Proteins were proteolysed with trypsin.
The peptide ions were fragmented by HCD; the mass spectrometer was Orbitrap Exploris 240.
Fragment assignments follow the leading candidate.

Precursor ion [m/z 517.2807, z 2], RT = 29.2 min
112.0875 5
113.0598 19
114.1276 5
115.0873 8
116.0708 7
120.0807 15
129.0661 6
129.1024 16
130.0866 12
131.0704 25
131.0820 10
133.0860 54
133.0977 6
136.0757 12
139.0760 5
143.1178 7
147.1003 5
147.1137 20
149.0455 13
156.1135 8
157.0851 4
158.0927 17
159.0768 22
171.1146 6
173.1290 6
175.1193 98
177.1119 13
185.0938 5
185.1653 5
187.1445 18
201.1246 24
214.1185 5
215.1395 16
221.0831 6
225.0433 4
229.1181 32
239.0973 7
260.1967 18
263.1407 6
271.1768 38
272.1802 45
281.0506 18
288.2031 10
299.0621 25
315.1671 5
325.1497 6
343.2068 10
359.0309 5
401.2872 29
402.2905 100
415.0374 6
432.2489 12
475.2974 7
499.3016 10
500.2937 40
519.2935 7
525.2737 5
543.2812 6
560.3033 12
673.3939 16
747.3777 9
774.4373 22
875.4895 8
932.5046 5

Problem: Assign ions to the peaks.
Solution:
- y1, 147.1137
- y2, 260.1967
- y4, 432.2489
- y5, 560.3033
- y6, 673.3939
- y7, 774.4373
- y8, 875.4895
- y9, 932.5046
- b2, 159.0768
- y1-H2O, 129.1024
- y1-NH3, 130.0866
- y5-NH3, 543.2812
- a2, 131.0820

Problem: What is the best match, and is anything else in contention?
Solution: TGTTLQGDLK
P(correct): 0.99